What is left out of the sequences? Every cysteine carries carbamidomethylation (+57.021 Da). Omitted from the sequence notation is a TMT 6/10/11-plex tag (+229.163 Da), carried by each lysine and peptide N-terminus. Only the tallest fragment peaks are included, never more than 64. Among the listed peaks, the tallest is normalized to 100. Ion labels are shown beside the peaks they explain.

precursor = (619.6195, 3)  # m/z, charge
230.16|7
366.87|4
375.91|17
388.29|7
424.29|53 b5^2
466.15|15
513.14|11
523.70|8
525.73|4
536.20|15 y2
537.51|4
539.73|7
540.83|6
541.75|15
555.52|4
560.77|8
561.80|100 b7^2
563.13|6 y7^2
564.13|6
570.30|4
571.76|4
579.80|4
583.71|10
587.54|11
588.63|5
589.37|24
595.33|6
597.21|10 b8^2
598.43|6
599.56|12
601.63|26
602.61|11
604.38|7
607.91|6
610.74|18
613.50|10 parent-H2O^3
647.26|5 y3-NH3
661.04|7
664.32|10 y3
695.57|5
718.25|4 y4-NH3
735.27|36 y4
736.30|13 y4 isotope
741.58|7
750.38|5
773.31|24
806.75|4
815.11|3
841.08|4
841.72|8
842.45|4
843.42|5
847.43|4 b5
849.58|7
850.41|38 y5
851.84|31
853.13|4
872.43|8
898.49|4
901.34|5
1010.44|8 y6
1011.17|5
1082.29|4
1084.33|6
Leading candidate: GRECDCDAQCK, 0.99
Elemental formula: C66[13C]8H123N21[15N]2O26S3 | Calculated mass: 1855.8381 Da | Backbone bonds with an ion: 6 of 10 | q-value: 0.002 | Taxon: Homo sapiens | Measured neutral mass: 1855.837 Da | Residues the ladder does not order: G1-C4, C10-K11

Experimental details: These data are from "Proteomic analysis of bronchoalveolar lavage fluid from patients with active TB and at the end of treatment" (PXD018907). Origin (species): Homo sapiens. Exploratory study of the host proteome in bronchoalveolar lavage fluid supernatant from tuberculosis patients, comparing active pretreatment TB cases with clinically cured patients at the end of standard 6-month therapy (one of whom later relapsed). All ten patient samples were multiplexed in a single TMT 10-plex set and fractionated into 10 fractions before LC-MS. Enzyme: trypsin. Recorded with CID fragmentation (instrument: Orbitrap Fusion Lumos). Fragment m/z values are accurate only to about 0.5.